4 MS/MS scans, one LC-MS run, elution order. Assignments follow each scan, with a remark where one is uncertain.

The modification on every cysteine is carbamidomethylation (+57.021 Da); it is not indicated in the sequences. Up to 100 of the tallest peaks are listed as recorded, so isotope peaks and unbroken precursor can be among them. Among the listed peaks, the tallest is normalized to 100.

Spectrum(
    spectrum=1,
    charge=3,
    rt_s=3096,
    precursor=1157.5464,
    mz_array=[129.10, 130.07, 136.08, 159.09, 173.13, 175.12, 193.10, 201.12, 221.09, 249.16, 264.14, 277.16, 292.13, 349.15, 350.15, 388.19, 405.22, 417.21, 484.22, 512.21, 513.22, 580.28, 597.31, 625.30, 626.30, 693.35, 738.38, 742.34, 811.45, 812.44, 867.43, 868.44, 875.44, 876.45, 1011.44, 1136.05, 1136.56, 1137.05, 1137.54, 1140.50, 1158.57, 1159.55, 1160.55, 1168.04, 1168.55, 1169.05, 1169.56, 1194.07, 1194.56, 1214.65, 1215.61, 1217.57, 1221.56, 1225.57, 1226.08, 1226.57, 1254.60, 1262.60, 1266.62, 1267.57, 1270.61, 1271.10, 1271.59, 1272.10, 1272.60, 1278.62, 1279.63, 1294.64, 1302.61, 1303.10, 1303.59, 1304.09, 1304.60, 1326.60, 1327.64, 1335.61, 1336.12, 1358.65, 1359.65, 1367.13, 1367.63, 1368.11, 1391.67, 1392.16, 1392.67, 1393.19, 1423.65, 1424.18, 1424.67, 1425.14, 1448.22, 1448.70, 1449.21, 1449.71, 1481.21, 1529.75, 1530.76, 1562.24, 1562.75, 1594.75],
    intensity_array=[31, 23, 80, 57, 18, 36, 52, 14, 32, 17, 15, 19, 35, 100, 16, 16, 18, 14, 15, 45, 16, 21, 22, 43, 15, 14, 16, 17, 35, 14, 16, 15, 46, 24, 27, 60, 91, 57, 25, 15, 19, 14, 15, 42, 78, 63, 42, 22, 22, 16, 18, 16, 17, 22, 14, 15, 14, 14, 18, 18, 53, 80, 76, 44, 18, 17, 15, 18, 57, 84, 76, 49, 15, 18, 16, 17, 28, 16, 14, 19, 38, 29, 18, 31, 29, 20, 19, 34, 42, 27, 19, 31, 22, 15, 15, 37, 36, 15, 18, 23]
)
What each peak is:
136.08 → immonium Y
159.09 → immonium W
175.12 → y1
193.10 → a2
221.09 → b2
349.15 → b3
350.15 → b3 M+1
405.22 → internal QYL
484.22 → a4
512.21 → b4
513.22 → b4 M+1
597.31 → a5
625.30 → b5
626.30 → b5 M+1
738.38 → b6
867.43 → b7
868.44 → b7 M+1
875.44 → y7
876.45 → y7 M+1
1136.05 → y18-CH4SO(2+)
1136.56 → y18-CH4SO(2+) M+1
1137.05 → y18-CH4SO(2+) M+2
1159.55 → y18-NH3(2+)
1168.04 → y18(2+)
1168.55 → y18(2+) M+1
1169.05 → y18(2+) M+2
1169.56 → y18(2+) M+3
1225.57 → y19(2+)
1278.62 → y11
1302.61 → y21(2+)
1303.10 → y21(2+) M+1
1303.59 → y21(2+) M+2
1304.09 → y21(2+) M+3
1367.13 → y22(2+)
1367.63 → y22(2+) M+1
1391.67 → y23-CH4SO(2+)
1392.16 → y23-CH4SO(2+) M+1
1392.67 → y23-CH4SO(2+) M+2
1423.65 → y23(2+)
1529.75 → y13-CH4SO
1530.76 → y13-CH4SO M+1
Leading candidate: GYQYLLEPGDFRHWN[Deamidated]EWGAFQPQM[Oxidation]QSLR
Reliability: moderate, 75%
Lower-ranked matches: GYQYLLEPGDFRHWNEWGAFQ[Deamidated]PQM[Oxidation]QSLR (very weak, 5%)
Localization is not certain.

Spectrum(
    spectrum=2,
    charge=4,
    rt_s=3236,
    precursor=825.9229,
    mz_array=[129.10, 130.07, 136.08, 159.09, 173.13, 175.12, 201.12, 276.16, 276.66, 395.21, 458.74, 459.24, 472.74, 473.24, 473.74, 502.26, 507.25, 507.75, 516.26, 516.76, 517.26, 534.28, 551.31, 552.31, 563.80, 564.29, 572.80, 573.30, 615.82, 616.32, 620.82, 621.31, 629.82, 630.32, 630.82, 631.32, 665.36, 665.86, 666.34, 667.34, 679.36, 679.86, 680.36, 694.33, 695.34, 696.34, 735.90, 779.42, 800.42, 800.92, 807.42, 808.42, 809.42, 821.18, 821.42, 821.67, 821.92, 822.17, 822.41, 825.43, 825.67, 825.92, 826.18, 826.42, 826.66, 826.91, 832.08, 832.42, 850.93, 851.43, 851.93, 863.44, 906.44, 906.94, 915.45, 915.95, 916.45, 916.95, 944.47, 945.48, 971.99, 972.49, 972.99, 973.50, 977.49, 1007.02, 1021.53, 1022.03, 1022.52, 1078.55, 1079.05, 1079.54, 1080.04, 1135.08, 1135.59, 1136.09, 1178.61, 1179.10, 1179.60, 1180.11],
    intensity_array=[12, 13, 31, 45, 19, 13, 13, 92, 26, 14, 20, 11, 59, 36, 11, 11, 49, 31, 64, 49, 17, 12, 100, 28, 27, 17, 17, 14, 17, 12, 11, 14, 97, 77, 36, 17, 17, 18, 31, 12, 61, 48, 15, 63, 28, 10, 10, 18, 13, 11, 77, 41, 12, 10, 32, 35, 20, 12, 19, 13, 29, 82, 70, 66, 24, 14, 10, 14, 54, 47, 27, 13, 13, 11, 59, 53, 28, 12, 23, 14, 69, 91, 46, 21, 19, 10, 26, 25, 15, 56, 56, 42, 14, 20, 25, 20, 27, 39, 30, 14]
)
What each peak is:
136.08 → immonium Y
159.09 → immonium W
173.13 → internal SL-CO
175.12 → y1
201.12 → internal SL
276.16 → y4(2+)
276.66 → y4(2+) M+1
395.21 → b6-H2O(2+)
472.74 → b7(2+)
473.24 → b7(2+) M+1
473.74 → b7(2+) M+2
507.25 → b8-H2O(2+)
507.75 → b8-H2O(2+) M+1
516.26 → b8(2+)
516.76 → b8(2+) M+1
517.26 → b8(2+) M+2
534.28 → y4-NH3
551.31 → y4
552.31 → y4 M+1
563.80 → b9-H2O(2+)
564.29 → b9-H2O(2+) M+1
572.80 → b9(2+)
573.30 → b9(2+) M+1
620.82 → b10-H2O(2+)
621.31 → b10-NH3(2+)
629.82 → b10(2+)
630.32 → b10(2+) M+1
630.82 → b10(2+) M+2
631.32 → b10(2+) M+3
666.34 → y5
667.34 → y5 M+1
679.36 → b11(2+)
679.86 → b11(2+) M+1
680.36 → b11(2+) M+2
694.33 → b5
695.34 → b5 M+1
696.34 → b5 M+2
735.90 → b12(2+)
800.42 → b13(2+)
800.92 → b13(2+) M+1
807.42 → b6
808.42 → b6 M+1
809.42 → b6 M+2
821.18 → precursor-H2O(4+)
821.42 → precursor-NH3(4+)
821.67 → precursor-NH3(4+) M+1
821.92 → precursor-NH3(4+) M+2
822.17 → precursor-NH3(4+) M+3
850.93 → y14(2+)
851.43 → y14(2+) M+1
851.93 → y14(2+) M+2
863.44 → b15-H2O(2+)
906.44 → y15-H2O(2+)
906.94 → y15-H2O(2+) M+1
915.45 → y15(2+)
915.95 → y15(2+) M+1
916.45 → y15(2+) M+2
916.95 → y15(2+) M+3
944.47 → b7
945.48 → b7 M+1
971.99 → y16(2+)
972.49 → y16(2+) M+1
972.99 → y16(2+) M+2
973.50 → y16(2+) M+3
977.49 → y8-H2O
1021.53 → y17(2+)
1022.03 → y17(2+) M+1
1078.55 → y18(2+)
1079.05 → y18(2+) M+1
1079.54 → y18(2+) M+2
1080.04 → y18(2+) M+3
1135.08 → y19(2+)
1135.59 → y19(2+) M+1
1136.09 → y19(2+) M+2
1178.61 → y20(2+)
1179.10 → y20(2+) M+1
1179.60 → y20(2+) M+2
1180.11 → y20(2+) M+3
Leading candidate: FRFNEIHSLNVLEGSWVLYELSN[Deamidated]YRGR as its M+1 isotope
Reliability: strong, 90%
Lower-ranked matches: none found

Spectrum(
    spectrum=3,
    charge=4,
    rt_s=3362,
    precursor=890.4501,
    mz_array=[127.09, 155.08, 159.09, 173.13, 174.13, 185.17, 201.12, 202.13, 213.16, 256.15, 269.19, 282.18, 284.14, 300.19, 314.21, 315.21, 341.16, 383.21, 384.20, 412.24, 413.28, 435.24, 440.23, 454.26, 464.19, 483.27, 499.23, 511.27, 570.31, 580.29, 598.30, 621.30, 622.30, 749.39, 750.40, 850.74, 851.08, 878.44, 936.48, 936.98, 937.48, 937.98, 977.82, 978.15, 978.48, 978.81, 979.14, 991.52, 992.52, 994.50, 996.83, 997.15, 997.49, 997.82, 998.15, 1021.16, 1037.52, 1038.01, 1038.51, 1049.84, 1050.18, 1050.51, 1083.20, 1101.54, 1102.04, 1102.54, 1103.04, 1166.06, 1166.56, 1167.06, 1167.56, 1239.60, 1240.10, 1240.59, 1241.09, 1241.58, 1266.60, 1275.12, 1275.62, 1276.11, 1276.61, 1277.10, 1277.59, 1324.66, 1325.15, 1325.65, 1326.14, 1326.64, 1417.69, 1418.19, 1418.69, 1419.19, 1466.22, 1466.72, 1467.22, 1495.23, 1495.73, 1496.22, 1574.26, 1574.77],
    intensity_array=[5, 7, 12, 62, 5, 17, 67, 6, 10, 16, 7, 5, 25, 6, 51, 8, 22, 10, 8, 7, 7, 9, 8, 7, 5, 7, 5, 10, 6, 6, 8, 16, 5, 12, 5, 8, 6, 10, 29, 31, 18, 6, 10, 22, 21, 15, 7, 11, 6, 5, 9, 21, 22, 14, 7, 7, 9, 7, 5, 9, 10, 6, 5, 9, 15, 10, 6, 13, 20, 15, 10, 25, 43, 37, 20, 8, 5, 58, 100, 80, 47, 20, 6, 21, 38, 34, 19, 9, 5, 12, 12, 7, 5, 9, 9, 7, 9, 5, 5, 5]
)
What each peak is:
127.09 → internal GP-CO
155.08 → internal GP
159.09 → immonium W
173.13 → a2
174.13 → a2 M+1
185.17 → internal IV-CO
201.12 → b2
202.13 → b2 M+1
213.16 → internal IV
256.15 → internal PW-CO
282.18 → internal IVS-H2O
284.14 → internal PW
300.19 → internal IVS
314.21 → b3
315.21 → b3 M+1
383.21 → internal PWV
413.28 → b4
435.24 → y3
440.23 → internal GPWV
621.30 → y5
622.30 → y5 M+1
749.39 → y6
750.40 → y6 M+1
878.44 → y7
936.48 → y15(2+)
936.98 → y15(2+) M+1
937.48 → y15(2+) M+2
937.98 → y15(2+) M+3
977.82 → y24(3+)
978.15 → y24(3+) M+1
978.48 → y24(3+) M+2
978.81 → y24(3+) M+3
991.52 → y8
992.52 → y8 M+1
996.83 → y25(3+)
1037.52 → y17(2+)
1101.54 → y18(2+)
1102.04 → y18(2+) M+1
1102.54 → y18(2+) M+2
1103.04 → y18(2+) M+3
1166.06 → y19(2+)
1166.56 → y19(2+) M+1
1167.06 → y19(2+) M+2
1167.56 → y19(2+) M+3
1239.60 → y20(2+)
1240.10 → y20(2+) M+1
1240.59 → y20(2+) M+2
1241.09 → y20(2+) M+3
1266.60 → y21-NH3(2+)
1275.12 → y21(2+)
1275.62 → b23-H2O(2+)
1276.11 → b23-H2O(2+) M+1
1276.61 → b23-H2O(2+) M+2
1277.10 → b23-H2O(2+) M+3
1324.66 → y22(2+)
1325.15 → y22(2+) M+1
1325.65 → y22(2+) M+2
1326.14 → y22(2+) M+3
1417.69 → y23(2+)
1418.19 → y23(2+) M+1
1418.69 → y23(2+) M+2
1419.19 → y23(2+) M+3
1466.22 → y24(2+)
1466.72 → y24(2+) M+1
1467.22 → y24(2+) M+2
Leading candidate: SIIVSAGPWVAFEQSN[Deamidated]FRGEMFILEKGEYPR
Reliability: strong, 95%
Lower-ranked matches: none found

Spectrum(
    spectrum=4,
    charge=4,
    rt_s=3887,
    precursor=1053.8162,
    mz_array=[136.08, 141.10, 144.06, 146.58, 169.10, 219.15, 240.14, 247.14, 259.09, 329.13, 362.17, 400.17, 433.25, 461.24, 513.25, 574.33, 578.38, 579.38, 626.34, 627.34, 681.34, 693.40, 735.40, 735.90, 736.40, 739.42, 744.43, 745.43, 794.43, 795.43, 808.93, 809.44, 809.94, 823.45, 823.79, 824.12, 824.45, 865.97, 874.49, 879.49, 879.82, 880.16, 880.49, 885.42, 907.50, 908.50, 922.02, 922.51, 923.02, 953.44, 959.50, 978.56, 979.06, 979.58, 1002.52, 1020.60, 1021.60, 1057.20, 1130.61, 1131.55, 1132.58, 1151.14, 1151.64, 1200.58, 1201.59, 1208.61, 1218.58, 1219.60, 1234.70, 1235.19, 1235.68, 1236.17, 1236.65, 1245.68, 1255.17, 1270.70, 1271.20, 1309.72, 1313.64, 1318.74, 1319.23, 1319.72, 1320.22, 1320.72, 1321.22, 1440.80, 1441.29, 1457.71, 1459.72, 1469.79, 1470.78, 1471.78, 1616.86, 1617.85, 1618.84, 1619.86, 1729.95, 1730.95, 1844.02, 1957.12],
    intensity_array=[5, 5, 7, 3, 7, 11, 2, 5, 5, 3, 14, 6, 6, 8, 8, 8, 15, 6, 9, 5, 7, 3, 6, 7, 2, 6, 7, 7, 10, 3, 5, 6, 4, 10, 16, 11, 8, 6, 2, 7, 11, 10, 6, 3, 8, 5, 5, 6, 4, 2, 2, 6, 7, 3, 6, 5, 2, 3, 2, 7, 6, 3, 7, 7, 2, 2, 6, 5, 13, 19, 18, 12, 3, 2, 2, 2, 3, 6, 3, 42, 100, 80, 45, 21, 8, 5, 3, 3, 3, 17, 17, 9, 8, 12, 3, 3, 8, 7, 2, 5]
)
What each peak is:
219.15 → a2
240.14 → internal APA
247.14 → b2
329.13 → internal PAC
362.17 → b3
400.17 → internal APAC
433.25 → a4
461.24 → b4
513.25 → internal PACAL
574.33 → b5
578.38 → y4
579.38 → y4 M+1
626.34 → internal PACALL
627.34 → internal PACALL M+1
693.40 → y5
735.40 → y12(2+)
735.90 → y12(2+) M+1
736.40 → y12(2+) M+2
744.43 → b7
745.43 → b7 M+1
808.93 → y13(2+)
809.44 → y13(2+) M+1
809.94 → y13(2+) M+2
823.45 → y21(3+)
823.79 → y21(3+) M+1
824.12 → y21(3+) M+2
824.45 → y21(3+) M+3
879.49 → y23(3+)
879.82 → y23(3+) M+1
880.16 → y23(3+) M+2
880.49 → y23(3+) M+3
922.02 → y15(2+)
959.50 → y7
978.56 → y16(2+)
979.06 → y16(2+) M+1
1002.52 → b9
1131.55 → b10
1200.58 → b11-H2O
1201.59 → b11-H2O M+1
1218.58 → b11
1234.70 → y21(2+)
1309.72 → y23-H2O(2+)
1318.74 → y23(2+)
1457.71 → b14-H2O
1469.79 → y12
1470.78 → y12 M+1
1471.78 → y12 M+2
1616.86 → y13
1729.95 → y14
1730.95 → y14 M+1
Leading candidate: FVDVLGLEEESLGSVPAPACALLLLFPLTAQHEN[Deamidated]FRKK as its M+2 isotope
Reliability: strong, 90%
Lower-ranked matches: none found

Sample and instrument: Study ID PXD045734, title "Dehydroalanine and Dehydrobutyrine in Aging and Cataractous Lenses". The sample originates from Homo sapiens. Lens regions homogenized and split into water-soluble, urea-soluble and urea-insoluble fractions; reduced, alkylated, trypsin-digested, STAGE-tip cleaned; nanoLC C18 90-min gradient, Q Exactive Plus, data-dependent HCD MS/MS. Sample conditions: material: lens fiber cells; extract: urea-insoluble fraction; lens region: inner nucleus. Proteins were subjected to digestion with trypsin. Fragmentation mode: HCD.